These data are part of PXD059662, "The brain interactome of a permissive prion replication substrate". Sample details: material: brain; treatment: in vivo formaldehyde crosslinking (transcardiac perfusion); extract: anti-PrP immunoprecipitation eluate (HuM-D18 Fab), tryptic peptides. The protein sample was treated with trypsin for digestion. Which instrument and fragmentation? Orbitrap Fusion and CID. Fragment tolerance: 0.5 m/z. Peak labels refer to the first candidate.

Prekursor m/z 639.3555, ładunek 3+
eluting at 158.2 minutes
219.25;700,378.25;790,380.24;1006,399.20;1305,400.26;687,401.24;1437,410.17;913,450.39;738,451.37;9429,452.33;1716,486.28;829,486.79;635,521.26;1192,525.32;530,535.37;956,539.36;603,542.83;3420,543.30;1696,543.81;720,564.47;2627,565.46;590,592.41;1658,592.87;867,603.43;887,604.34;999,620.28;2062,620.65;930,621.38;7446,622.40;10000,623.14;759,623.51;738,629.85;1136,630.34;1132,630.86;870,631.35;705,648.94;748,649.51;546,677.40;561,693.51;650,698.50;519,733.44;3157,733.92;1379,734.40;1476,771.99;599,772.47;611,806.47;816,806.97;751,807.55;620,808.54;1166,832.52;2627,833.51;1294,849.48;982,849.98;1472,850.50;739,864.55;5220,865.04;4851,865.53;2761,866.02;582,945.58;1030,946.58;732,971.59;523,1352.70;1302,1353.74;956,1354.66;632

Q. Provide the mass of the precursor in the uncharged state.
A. By the relation M = (m/z − 1.00728) × 3, M is 1915.045 Da.

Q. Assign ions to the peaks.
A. 451.37 y1, 564.47 y2, 693.51 y3, 808.54 y4, 971.59 y5, 486.28 y5²⁺, 542.83 y6²⁺, 592.41 y7²⁺, 648.94 y8²⁺, 698.50 y9²⁺, 771.99 y10²⁺, 864.55 y13²⁺, 521.26 b6, 620.28 b7, 832.52 b9, 945.58 b10, 1352.70 b13, 603.43 b12-H2O²⁺, 733.44 b8 or b14²⁺, 452.33 y1 M+1, 565.46 y2 M+1, 833.51 b9 M+1, 946.58 b10 M+1, 1353.74 b13 M+1

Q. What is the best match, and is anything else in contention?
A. GMGGAFVLVLYDEIK(+304.21) (confidence 99%)

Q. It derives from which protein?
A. ADP/ATP translocase 1 (Slc25a4, P48962), residues 281 to 295; it is shared, with other genes numbering 1.

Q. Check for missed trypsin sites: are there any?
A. Zero.

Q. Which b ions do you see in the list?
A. b6, b7, b9, b10 and b13.

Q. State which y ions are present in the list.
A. y1, y2, y3, y4, y5, y6, y7, y8, y9, y10 and y13.